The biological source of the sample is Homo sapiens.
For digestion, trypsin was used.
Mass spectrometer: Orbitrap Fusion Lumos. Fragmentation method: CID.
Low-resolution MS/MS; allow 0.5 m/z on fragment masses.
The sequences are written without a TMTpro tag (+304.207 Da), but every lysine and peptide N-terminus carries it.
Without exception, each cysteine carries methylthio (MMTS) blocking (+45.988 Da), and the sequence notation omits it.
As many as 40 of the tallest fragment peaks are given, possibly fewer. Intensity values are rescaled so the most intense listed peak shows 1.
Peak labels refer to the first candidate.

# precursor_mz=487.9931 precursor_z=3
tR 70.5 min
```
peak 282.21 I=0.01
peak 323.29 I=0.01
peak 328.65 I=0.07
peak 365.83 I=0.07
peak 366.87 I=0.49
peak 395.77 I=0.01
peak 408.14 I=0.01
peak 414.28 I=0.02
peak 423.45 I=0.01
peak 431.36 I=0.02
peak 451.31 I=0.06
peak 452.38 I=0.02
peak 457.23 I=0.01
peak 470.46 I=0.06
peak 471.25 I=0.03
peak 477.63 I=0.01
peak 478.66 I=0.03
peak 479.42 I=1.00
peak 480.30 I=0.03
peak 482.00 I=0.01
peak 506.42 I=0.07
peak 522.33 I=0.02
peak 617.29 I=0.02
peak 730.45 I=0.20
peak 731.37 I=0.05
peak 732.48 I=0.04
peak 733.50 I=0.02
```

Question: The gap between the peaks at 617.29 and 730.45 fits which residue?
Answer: The residue mass of leucine or isoleucine (L/I) is 113.08, which matches the gap of 113.16.

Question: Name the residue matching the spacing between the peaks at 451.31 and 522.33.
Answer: The gap comes to 71.02. The residue that fits is alanine (A), residue mass 71.04.

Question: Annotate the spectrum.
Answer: 451.31 (y1 +K) | 522.33 (y2 +A) | 366.87 (y4^2+ +PI) | 479.42 (y6^2+ +LI) | 617.29 (b3 +QAL) | 730.45 (b4 +I) | 365.83 (b4^2+) | 731.37 (b4 iso1)

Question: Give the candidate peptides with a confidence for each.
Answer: {"QALIPIAK": "almost certain"}

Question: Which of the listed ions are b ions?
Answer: b3 and b4.